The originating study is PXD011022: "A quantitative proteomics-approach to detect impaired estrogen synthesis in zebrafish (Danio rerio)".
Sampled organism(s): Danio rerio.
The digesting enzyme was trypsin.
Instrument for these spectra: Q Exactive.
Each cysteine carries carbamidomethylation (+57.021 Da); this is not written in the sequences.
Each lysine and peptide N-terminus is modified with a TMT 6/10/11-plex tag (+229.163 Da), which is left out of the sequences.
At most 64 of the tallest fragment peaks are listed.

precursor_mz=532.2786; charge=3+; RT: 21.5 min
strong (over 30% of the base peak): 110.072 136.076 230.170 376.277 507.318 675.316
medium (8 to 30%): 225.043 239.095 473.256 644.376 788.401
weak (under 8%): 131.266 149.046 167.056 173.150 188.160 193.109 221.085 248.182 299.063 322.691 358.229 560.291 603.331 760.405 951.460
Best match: QDSDIYHMK (prob. 99%)
Modifications: only the fixed ones; Chemical formula: C64[13C]8H113N15[15N]2O21S; Monoisotopic mass: 1593.8227 Da; Intensity explained: 85%; Cleavages seen: 8 of 8; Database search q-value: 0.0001; Precursor neutral mass: 1593.814 Da; Order not fixed by the main ion series: none
Ions assigned: 110.072 imm H, 136.076 imm Y, 230.170 intact tag, 322.691 y3++, 358.229 b1+, 376.277 y1+, 473.256 b2+, 507.318 y2+, 560.291 b3+, 644.376 y3+, 675.316 b4+, 760.405 a5+, 788.401 b5+, 951.460 b6+